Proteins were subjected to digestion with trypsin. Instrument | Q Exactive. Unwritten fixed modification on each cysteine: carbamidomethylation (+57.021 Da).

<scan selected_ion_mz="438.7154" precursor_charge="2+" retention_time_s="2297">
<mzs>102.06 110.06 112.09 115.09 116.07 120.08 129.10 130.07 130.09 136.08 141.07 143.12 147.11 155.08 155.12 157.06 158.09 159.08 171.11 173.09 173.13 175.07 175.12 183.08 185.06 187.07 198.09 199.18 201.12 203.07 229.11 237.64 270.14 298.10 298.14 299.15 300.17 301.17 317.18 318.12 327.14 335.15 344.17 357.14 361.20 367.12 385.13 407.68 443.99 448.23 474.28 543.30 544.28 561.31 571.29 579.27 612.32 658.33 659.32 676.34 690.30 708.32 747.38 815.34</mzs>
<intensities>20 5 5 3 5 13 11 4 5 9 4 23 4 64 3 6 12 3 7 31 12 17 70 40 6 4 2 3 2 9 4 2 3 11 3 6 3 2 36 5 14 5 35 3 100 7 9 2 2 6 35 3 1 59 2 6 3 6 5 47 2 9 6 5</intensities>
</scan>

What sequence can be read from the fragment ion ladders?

The precursor ion at m/z 438.7154 carries charge 2+, so its neutral mass is 875.416 Da.

For the y series, read from the C-terminus and start from water plus a proton (19.018):
y1 175.12: +156.10 = R
y2 361.20: +186.08 = W
y3 474.28: +113.08 = L/I
y4 561.31: +87.03 = S
y5 676.34: +115.03 = D
y6 747.38: +71.04 = A
Step from the last y ion to MH+: 129.04 = E

Sequence matched: EADSIWR (theoretical mass 875.414 Da). Caveat: nothing in these steps tells L from I.

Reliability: confident, 99%
Matched peaks:
* 102.06 = a1+
* 112.09 = imm(R-NH3)
* 158.09 = y1-NH3+
* 159.08 = internal AD-CO
* 173.09 = a2+
* 173.13 = internal SI-CO
* 175.07 = internal DS-CO
* 175.12 = y1+
* 183.08 = b2-H2O+
* 185.06 = internal DS-H2O
* 187.07 = internal AD
* 201.12 = internal SI
* 203.07 = internal DS
* 298.10 = b3-H2O+
* 300.17 = internal IW
* 344.17 = y2-NH3+
* 361.20 = y2+
* 385.13 = b4-H2O+
* 474.28 = y3+
* 543.30 = y4-H2O+
* 544.28 = y4-NH3+
* 561.31 = y4+
* 658.33 = y5-H2O+
* 659.32 = y5-NH3+
* 676.34 = y5+
* 747.38 = y6+